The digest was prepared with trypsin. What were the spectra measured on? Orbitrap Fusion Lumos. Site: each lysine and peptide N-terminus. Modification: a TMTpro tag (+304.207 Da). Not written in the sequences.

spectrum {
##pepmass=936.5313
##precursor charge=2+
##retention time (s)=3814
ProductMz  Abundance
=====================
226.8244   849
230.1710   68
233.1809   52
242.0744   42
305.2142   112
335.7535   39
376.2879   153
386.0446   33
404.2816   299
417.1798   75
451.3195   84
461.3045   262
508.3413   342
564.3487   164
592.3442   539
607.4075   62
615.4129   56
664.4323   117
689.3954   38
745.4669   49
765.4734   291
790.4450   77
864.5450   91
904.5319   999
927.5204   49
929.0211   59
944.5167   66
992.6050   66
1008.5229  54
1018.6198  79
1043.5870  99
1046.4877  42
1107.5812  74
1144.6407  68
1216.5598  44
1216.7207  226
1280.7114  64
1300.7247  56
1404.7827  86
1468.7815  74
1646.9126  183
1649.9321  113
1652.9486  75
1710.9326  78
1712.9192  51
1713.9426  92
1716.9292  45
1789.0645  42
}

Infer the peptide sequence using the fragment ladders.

Precursor m/z = 936.5313, charge = 2+, neutral mass = 1871.048 Da.

Here is the y series, read from the C-terminus and starting from water plus a proton (19.018):
y1 451.3195: +432.3017 = K(+304.21)
y2 508.3413: +57.0218 = G
y3 607.4075: +99.0662 = V
y4 664.4323: +57.0248 = G
y5 765.4734: +101.0411 = T
y6 864.5450: +99.0716 = V
y ion 1280.7114: +416.1664 = a stretch of undetermined residues
y ion 1468.7815: +188.0701 = a mass that would fit G + M, or S + T
MH+ - last y ion: 403.27 = V with the terminal +304.21

Reading from the N-terminal end, the b series starts at a proton (1.007):
b1 404.2816: +403.2743 = V with the terminal +304.21
b2 461.3045: +57.0229 = G
b3 592.3442: +131.0397 = M
b4 689.3954: +97.0512 = P
b5 790.4450: +101.0496 = T
b7 1008.5229: +218.0779 = a mass that would fit A + M(+15.99), or M + S
b8 1107.5812: +99.0583 = V

That gives VGMPT{218.0779}VTGVGK; these steps do not settle the rest.

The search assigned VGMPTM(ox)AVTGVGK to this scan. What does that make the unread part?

M(ox)A weighs 218.073, for the gap of 218.0779.
Total: 1871.051 Da calculated, 1871.048 Da from the precursor.

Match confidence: 0.99
Peak labels:
y1 +K 451.3195
y2 +G 508.3413
y3 +V 607.4075
y4 +G 664.4323
y5 +T 765.4734
y6 +V 864.5450
y10 1280.7114
y12 +GM 1468.7815
b1 +V 404.2816
b2 +G 461.3045
b3 +M 592.3442
b4 +P 689.3954
b5 +T 790.4450
b7 +M(ox)A 1008.5229
b8 +V 1107.5812
y8-CH4SO 1018.6198
y10-CH4SO 1216.7207
y12-CH4SO 1404.7827
b7-CH4SO 944.5167
b8-CH4SO 1043.5870
b9-CH4SO 1144.6407
b11-CH4SO 1300.7247
a1 376.2879
a3 564.3487
prec-CH4SO^2 904.5319
prec-H2O^2 927.5204
int(PTM(ox)A) 417.1798
whole tag 305.2142